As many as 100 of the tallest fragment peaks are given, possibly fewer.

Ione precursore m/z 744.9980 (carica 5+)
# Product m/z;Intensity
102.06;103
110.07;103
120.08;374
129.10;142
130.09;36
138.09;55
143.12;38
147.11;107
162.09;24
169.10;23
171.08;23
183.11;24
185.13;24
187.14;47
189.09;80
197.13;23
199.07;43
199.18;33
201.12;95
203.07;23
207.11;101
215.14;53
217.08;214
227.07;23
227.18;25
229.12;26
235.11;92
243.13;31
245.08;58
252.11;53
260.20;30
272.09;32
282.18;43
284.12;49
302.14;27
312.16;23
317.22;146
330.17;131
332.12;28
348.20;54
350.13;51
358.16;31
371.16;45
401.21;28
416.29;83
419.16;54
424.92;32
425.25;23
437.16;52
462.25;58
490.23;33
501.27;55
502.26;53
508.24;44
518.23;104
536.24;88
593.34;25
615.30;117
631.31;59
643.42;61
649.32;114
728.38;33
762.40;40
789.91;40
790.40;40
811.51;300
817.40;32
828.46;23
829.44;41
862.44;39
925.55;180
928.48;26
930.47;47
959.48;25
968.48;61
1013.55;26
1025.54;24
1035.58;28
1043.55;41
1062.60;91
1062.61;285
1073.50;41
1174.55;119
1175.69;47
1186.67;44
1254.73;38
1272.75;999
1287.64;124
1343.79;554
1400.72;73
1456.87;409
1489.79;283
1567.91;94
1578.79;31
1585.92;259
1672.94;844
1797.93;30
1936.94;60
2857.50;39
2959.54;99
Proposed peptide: FSDSVLLTDETIKEIEDISELAPLHNPANIVGIK
Certainty: secure, 99%
Modifications: none
Formula: C166H270N40O56
Error: +0.7 ppm
Backbone bonds with an ion: 22 of 33
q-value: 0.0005
Protein match: Acetate kinase (ackA, P37877)
Species: Bacillus subtilis
Residues whose order the peaks leave open: F1-S2, T8-E14, I15-D17, P27-A28, N29-I30
Annotation: 102.06 immonium E; 110.07 immonium H; 120.08 immonium F; 129.10 y1-H2O; 130.09 y1-NH3; 147.11 y1; 169.10 int AP; 183.11 int IS-H2O; 185.13 int LA; 187.14 int LT-CO; 189.09 int TD-CO; 197.13 int LT-H2O; 199.07 int TD-H2O; 199.18 int LL-CO; 201.12 int IS; 203.07 int SD; 207.11 a2; 215.14 int LT; 217.08 int TD; 227.07 int DE-H2O; 227.18 int LL; 229.12 int DI; 235.11 b2; 243.13 int EI; 245.08 int DE; 252.11 int HN; 260.20 y2; 282.18 int LAP; 284.12 int DSV-H2O; 302.14 int DSV; 312.16 int LTD-H2O; 317.22 y3; 330.17 int LTD; 332.12 b3-H2O; 348.20 int PLH; 350.13 b3; 358.16 int IED; 401.21 int SELA; 416.29 y4; 419.16 b4-H2O; 424.92 y12(3+); 437.16 b4; 462.25 int PLHN; 508.24 a5; 518.23 b5-H2O; 536.24 b5; 631.31 b6-H2O; 643.42 y6; 649.32 b6; 762.40 b7; 811.51 y8; 828.46 y16-NH3(2+); 925.55 y9; 959.48 b17-H2O(2+); 968.48 b17(2+); 1062.61 y10; 1175.69 y11; 1272.75 y12; 1343.79 y13; 1456.87 y14; 1567.91 y15-H2O; 1578.79 b14; 1585.92 y15; 1672.94 y16; 2959.54 y27

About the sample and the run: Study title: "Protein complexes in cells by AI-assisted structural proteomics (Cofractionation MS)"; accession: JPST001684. The sample originates from Bacillus subtilis subsp. subtilis str. 168. Recorded for this sample: strain: 168. Peptides were produced with trypsin as the protease. Mass spectrometer: Q Exactive.